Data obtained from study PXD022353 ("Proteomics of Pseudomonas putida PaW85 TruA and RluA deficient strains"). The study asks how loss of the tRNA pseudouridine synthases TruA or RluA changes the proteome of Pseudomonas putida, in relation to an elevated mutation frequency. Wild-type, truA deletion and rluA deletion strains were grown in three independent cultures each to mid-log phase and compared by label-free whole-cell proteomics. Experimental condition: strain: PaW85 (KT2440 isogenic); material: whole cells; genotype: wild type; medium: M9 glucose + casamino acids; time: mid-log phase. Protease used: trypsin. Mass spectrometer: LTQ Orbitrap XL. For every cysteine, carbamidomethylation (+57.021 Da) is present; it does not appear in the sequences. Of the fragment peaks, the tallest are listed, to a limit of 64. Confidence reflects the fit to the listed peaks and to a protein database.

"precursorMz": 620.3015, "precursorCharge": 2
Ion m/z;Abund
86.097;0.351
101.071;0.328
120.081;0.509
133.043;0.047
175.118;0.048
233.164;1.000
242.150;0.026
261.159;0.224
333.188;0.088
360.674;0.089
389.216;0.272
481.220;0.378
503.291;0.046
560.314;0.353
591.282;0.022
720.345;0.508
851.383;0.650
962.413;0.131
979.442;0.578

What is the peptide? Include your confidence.
1. FIQMCGGLSAR (very strong)

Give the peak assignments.
175.118 y1; 333.188 y3; 503.291 y5; 560.314 y6; 720.345 y7; 360.674 y7++; 851.383 y8; 979.442 y9; 261.159 b2; 389.216 b3; 962.413 y9-NH3; 481.220 y9-H2O++; 233.164 a2; 242.150 internal-IQ; 86.097 Imm-L/I; 101.071 Imm-Q; 120.081 Imm-F; 133.043 Imm-C(cam)

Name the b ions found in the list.
b2 and b3.

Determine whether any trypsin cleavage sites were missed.
Missed sites: 0.

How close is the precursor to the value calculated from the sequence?
-1.3 ppm, based on a calculated m/z of 620.3023.

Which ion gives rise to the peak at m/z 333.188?
It is y3 at m/z 333.188: the last 3 residues (SAR), charge 1+.